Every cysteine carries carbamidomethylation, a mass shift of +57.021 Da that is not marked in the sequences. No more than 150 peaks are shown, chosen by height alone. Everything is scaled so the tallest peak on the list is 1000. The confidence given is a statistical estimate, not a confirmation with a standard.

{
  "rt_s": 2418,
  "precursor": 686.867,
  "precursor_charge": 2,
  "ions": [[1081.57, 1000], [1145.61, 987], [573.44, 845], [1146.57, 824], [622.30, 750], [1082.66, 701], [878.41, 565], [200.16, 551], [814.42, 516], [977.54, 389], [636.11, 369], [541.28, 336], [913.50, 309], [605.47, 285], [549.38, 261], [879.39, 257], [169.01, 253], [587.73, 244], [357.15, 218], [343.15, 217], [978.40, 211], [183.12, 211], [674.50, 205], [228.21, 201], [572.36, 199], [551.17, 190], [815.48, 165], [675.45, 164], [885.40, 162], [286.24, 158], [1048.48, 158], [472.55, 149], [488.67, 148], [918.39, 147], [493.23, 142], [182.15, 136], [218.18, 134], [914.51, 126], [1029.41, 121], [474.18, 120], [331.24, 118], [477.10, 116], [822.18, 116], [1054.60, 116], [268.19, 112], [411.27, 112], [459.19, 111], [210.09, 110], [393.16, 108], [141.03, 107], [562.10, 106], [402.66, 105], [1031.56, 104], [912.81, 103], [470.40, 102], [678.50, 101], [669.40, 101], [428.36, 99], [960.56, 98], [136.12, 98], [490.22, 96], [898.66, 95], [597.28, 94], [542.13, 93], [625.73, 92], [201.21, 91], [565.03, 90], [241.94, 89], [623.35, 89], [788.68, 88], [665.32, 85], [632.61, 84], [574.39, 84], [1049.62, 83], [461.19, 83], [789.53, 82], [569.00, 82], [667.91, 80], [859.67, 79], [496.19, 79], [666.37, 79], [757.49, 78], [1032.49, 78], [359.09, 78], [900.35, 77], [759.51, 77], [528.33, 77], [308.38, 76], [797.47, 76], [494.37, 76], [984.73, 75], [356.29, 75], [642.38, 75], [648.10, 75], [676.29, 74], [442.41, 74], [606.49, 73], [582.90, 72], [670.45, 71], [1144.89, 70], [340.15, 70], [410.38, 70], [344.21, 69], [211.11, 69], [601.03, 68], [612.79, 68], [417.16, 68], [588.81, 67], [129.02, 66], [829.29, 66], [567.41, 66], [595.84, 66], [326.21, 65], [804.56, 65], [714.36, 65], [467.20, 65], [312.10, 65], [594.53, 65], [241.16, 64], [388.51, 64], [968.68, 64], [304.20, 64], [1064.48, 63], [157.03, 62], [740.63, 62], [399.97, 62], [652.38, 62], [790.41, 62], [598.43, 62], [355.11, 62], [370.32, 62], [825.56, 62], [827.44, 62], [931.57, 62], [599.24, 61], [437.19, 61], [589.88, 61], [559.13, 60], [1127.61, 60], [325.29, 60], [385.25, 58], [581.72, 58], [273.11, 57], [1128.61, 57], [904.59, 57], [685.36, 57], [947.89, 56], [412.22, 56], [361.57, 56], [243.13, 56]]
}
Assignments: a2 at 200.16; b2-H2O at 210.09; b2 at 228.21; y2-H2O at 286.24; y2 at 304.20; b3 at 325.29; y7 2+ at 411.27; y3 at 417.16; y4 at 474.18; y11 2+ at 573.44; y6 at 674.50; y8 at 878.41; y8 M+1 at 879.39; y9-NH3 at 960.56; y9 at 977.54; y9 M+1 at 978.40; y10-NH3 at 1031.56; y10-NH3 M+1 at 1032.49; y10 at 1048.48; y10 M+1 at 1049.62; y11-H2O at 1127.61; y11 at 1145.61; y11 M+1 at 1146.57
First choice: QVPAVGM[Oxidation]SLGIER
Chance of being right: 98%
Modified residues: oxidation on M7
Formula: C58H101N17O19S
Theoretical neutral mass: 1371.7180 Da
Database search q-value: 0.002
Observed mass: 1371.719 Da
Order taken from the database: Q1-V2, S8-L9, E12-R13

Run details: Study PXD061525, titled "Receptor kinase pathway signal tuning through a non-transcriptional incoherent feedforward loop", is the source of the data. Derived from Arabidopsis thaliana. Recorded for this sample: treatment: CLE45 peptide; material: roots; dose: 20 nM; time: 3 h treatment; extract: anti-GFP immunoprecipitate, gel lane 15-250 kDa. The protease used was trypsin. Instrument for these spectra: Orbitrap Fusion. Fragment masses are of low resolution, good to about 0.5 m/z.